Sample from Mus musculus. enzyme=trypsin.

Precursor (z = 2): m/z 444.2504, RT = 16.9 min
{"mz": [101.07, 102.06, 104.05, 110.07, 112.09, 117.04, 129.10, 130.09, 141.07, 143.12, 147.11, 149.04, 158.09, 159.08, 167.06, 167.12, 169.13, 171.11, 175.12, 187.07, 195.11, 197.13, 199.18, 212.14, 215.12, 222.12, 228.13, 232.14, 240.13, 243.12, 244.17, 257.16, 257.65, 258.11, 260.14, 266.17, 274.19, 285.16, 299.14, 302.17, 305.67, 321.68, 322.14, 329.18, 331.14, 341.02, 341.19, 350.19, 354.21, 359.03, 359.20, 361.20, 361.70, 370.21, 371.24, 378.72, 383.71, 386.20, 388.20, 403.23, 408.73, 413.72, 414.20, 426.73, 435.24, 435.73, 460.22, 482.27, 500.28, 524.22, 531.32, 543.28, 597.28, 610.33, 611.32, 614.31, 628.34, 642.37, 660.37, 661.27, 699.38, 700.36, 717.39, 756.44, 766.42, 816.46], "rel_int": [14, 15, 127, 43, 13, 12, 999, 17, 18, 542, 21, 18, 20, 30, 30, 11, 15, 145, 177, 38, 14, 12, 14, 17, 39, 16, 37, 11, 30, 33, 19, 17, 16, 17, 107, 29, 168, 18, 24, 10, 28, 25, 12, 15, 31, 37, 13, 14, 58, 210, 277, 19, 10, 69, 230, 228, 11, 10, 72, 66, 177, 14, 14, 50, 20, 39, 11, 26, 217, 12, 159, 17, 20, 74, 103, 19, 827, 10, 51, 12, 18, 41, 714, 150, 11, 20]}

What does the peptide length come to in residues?
8 residues.

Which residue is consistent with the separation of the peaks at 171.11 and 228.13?
The residue mass of glycine (G) is 57.02, which matches the gap of 57.02.

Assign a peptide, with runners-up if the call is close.
AVGEKEVR
Probability correct: 99%

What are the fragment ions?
[(102.06, "imm E"), (112.09, "imm R-NH3"), (143.12, "a(2)"), (158.09, "y(1)-NH3"), (171.11, "b(2)"), (175.12, "y(1)"), (228.13, "b(3)"), (257.16, "y(2)-NH3"), (257.65, "y(4)-NH3 2+"), (266.17, "y(4) 2+"), (274.19, "y(2)"), (321.68, "y(5)-H2O 2+"), (350.19, "y(6)-H2O 2+"), (359.20, "y(6) 2+"), (386.20, "y(3)-NH3"), (403.23, "y(3)"), (408.73, "y(7) 2+"), (435.24, "p-H2O 2+"), (531.32, "y(4)"), (614.31, "b(6)"), (660.37, "y(5)"), (699.38, "y(6)-H2O"), (700.36, "y(6)-NH3"), (717.39, "y(6)"), (816.46, "y(7)")]

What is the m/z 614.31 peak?
m/z 614.31 = b(6); the first 6 residues (AVGEKE), charge 1+.

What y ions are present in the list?
y1, y2, y3, y4, y5, y6 and y7.

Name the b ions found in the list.
b2, b3 and b6.